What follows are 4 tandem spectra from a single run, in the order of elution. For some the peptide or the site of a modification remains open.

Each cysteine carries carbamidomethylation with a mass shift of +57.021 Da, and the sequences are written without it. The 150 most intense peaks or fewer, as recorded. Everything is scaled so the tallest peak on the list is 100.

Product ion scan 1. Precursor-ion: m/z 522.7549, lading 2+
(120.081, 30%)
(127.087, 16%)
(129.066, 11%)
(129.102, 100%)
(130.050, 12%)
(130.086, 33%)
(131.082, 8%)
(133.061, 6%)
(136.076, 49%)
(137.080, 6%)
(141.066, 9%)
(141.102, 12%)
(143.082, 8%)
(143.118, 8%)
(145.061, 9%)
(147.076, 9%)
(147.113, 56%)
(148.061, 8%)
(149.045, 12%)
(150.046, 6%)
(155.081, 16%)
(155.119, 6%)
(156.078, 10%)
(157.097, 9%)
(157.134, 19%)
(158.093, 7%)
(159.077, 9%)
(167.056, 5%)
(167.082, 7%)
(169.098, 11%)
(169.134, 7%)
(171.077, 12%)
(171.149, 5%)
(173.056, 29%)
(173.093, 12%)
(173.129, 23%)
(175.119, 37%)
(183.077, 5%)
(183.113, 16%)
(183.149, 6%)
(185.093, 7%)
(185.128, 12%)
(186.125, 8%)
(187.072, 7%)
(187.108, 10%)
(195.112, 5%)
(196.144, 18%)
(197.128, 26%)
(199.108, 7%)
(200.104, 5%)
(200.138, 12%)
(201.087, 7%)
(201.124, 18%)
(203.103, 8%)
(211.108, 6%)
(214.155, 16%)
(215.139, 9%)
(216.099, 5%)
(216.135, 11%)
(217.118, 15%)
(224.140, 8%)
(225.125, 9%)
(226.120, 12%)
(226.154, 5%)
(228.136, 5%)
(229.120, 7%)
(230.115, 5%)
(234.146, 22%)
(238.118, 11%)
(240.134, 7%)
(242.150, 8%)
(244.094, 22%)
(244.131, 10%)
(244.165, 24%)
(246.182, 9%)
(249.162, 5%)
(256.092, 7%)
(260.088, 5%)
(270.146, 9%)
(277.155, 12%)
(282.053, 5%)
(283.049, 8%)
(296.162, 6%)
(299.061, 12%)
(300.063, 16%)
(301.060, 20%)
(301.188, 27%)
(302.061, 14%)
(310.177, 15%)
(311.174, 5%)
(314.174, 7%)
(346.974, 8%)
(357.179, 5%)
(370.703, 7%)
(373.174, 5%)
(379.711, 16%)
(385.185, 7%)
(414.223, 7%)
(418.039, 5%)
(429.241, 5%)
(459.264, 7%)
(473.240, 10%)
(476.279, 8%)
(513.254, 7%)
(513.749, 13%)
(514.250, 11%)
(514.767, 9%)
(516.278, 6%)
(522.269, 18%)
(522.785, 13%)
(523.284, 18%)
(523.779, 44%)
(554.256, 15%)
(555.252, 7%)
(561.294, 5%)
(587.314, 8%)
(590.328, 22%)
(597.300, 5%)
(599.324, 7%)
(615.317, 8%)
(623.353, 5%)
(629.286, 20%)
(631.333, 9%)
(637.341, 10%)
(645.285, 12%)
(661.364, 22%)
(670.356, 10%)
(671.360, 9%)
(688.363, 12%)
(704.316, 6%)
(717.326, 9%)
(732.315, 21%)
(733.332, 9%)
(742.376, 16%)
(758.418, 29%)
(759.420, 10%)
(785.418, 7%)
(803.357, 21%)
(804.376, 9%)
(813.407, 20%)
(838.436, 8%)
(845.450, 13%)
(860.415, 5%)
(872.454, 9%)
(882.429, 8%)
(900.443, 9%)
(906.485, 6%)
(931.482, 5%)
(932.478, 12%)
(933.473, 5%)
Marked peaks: -
Proposed peptide: no confident match

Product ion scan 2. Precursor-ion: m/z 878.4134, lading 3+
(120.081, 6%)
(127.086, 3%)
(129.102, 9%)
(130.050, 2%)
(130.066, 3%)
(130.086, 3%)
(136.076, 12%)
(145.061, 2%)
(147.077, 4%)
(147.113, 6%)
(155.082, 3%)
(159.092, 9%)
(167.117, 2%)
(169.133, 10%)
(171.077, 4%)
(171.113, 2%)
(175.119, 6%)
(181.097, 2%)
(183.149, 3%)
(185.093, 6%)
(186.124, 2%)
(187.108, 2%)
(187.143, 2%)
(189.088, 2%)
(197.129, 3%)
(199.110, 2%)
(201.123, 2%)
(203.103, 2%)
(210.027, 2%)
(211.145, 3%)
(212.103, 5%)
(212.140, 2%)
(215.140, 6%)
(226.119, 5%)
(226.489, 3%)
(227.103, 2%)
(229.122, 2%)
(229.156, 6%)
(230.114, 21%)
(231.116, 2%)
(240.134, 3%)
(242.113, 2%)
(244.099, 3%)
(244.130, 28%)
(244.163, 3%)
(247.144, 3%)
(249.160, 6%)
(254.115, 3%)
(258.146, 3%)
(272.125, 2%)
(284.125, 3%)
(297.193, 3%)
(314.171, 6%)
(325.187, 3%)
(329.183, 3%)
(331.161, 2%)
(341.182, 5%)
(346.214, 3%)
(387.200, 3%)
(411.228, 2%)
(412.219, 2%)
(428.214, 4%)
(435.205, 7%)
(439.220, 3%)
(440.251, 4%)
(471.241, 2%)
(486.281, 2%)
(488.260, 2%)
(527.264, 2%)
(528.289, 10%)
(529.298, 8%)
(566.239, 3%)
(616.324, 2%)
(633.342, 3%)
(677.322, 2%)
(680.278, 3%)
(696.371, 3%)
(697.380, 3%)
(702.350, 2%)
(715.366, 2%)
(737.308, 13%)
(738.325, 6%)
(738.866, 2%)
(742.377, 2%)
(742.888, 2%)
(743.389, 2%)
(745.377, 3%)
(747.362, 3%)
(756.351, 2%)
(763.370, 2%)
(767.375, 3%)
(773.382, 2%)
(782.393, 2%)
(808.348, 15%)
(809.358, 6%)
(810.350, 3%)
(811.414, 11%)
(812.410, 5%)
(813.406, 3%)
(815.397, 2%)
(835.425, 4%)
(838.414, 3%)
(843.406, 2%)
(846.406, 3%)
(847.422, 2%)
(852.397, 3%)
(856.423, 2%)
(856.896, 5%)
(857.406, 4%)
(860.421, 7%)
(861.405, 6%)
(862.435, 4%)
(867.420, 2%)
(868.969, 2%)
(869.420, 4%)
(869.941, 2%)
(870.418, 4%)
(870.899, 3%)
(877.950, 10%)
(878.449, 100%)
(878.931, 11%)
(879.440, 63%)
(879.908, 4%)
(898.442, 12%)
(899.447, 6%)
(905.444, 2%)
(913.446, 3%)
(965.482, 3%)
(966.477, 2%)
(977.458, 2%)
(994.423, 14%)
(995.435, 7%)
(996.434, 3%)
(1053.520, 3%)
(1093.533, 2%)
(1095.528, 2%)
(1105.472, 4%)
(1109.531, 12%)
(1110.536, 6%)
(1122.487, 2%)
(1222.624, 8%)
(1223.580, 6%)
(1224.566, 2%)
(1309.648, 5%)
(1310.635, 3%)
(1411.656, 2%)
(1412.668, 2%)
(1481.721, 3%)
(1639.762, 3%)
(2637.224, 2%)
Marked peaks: -
Proposed peptide: unidentified

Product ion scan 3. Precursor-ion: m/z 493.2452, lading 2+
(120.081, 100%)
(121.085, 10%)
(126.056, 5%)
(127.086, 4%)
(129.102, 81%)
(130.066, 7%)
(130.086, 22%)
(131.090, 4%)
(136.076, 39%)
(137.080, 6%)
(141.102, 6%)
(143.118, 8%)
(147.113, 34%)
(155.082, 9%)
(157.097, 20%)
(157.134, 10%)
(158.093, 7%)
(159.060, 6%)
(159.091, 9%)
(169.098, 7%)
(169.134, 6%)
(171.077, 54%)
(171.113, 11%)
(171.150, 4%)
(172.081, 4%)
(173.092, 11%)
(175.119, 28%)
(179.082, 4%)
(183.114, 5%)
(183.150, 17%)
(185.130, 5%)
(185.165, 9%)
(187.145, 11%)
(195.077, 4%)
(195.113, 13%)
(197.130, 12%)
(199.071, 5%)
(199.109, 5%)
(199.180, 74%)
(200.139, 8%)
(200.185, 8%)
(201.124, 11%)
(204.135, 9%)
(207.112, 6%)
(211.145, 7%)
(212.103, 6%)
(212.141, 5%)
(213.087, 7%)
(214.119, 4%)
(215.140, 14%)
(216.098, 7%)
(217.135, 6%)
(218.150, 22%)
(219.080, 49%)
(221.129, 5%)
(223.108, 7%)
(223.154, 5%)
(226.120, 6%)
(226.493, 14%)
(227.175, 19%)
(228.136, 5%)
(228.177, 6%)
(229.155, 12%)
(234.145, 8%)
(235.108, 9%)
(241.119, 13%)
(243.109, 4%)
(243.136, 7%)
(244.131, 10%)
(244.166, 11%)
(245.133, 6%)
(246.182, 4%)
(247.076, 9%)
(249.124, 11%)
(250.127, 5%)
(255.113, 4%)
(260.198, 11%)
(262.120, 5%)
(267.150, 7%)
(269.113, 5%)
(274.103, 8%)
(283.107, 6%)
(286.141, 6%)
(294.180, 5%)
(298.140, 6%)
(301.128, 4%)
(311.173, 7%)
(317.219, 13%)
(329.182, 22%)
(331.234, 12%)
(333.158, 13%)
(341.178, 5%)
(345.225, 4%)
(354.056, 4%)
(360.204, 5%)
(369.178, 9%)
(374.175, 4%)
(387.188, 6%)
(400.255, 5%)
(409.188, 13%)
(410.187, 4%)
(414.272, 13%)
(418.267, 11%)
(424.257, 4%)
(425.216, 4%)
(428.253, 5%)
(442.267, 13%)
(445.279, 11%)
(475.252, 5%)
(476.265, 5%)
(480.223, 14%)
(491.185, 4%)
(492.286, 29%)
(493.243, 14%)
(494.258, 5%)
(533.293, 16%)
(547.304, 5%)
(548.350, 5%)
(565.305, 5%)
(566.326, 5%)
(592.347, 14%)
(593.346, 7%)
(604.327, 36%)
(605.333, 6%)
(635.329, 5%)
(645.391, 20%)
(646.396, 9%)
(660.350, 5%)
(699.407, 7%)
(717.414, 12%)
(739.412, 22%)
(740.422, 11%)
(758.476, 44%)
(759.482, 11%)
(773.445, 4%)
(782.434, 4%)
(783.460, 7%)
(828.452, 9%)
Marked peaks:
147.113  y1
260.198  y2
331.234  y3
445.279  y4
592.347  y5
739.412  y6
247.076  b2
129.102  y1-H2O
130.086  y1-NH3
428.253  y4-NH3
219.080  a2
493.243  p++
333.158  internal FNA
409.188  internal FFN
480.223  internal FFNA
120.081  imm. F
121.085  imm. F M+1
131.090  y1-NH3 M+1
593.346  y5 M+1
740.422  y6 M+1
Proposed peptide: DMFFNALK
Confidence in the match: fairly confident, 95%
Other contenders: none close
Chemical formula: C46H68N10O12S; Share of listed intensity explained: 28%; Bond coverage: 6 of 7

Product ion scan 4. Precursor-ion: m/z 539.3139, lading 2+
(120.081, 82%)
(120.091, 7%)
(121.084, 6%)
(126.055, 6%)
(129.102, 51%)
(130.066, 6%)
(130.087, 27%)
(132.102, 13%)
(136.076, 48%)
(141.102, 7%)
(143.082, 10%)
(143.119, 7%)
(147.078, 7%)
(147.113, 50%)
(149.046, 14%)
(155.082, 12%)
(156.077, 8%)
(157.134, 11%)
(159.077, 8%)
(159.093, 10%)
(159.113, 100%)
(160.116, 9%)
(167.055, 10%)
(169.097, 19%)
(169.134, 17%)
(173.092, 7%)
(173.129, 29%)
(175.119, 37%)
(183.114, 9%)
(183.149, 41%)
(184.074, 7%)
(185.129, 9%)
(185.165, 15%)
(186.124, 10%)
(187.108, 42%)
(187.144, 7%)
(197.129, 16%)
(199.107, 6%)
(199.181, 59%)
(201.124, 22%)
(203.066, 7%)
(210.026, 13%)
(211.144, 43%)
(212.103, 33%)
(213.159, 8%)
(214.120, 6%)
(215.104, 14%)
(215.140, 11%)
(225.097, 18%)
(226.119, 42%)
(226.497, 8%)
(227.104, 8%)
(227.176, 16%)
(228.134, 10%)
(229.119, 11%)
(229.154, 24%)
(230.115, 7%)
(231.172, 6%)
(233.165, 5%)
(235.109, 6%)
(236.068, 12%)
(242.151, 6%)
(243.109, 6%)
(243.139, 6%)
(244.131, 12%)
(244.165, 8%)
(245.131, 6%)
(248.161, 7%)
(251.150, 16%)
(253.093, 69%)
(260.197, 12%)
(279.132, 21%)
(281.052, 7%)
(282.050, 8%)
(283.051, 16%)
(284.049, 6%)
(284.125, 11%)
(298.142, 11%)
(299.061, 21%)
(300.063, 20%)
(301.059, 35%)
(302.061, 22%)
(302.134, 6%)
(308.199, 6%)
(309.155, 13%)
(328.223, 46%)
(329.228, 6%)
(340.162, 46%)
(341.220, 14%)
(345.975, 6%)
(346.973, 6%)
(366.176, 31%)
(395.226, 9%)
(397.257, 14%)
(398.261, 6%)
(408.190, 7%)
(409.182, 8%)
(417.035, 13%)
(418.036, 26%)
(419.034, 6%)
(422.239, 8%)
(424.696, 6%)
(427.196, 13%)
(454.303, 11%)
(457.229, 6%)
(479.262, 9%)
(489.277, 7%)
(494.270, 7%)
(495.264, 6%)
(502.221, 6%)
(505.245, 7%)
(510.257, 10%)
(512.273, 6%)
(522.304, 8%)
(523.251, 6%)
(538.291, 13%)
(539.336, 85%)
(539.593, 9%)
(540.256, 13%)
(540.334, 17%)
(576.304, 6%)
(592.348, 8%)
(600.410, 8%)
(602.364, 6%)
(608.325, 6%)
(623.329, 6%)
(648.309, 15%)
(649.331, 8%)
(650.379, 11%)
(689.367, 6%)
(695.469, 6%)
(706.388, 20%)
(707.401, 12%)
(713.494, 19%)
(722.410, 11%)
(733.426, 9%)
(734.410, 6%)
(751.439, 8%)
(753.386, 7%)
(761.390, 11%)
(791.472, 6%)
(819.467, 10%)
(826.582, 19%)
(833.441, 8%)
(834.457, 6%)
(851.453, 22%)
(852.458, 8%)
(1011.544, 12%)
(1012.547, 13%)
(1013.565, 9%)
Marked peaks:
147.113  y1
248.161  y2
395.226  y3
510.257  y4
722.410  y6
851.453  y7
227.176  b2
129.102  y1-H2O
130.087  y1-NH3
833.441  y7-H2O
199.181  a2
328.223  a3
120.081  imm. F
121.084  imm. F M+1
329.228  a3 M+1
852.458  y7 M+1
Proposed peptide: LIEVLDFTK
Confidence in the match: leaning, 75%
Other contenders: none close
Probably mixed in: DHLLLNLLK/2 at m/z 539.84, with b2 253.093, y2 260.197, b3 366.176, b4 479.262, b5 592.348, y5 600.410, b6 706.388, y6 713.494, y7 826.582

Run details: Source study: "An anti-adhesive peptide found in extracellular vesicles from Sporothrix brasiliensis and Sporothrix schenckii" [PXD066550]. This sample is of Sporothrix sp. origin. Extracellular vesicles were isolated from two sporotrichosis agents, Sporothrix brasiliensis and Sporothrix schenckii, grown on solid medium, and their protein cargo was characterised by label-free proteomics to find shared and species-specific components. Three biological replicates per species were run, mostly in technical duplicate. EVs lyophilized, bead-lysed in 8 M urea, reduced (DTT), alkylated (iodoacetamide), trypsin-digested, stage-tip desalted; nanoLC C18 90-min gradient on Orbitrap Exploris 480, DDA with HCD. Proteins were proteolysed with trypsin. MS2 spectra: HCD, acquired on Orbitrap Exploris 480.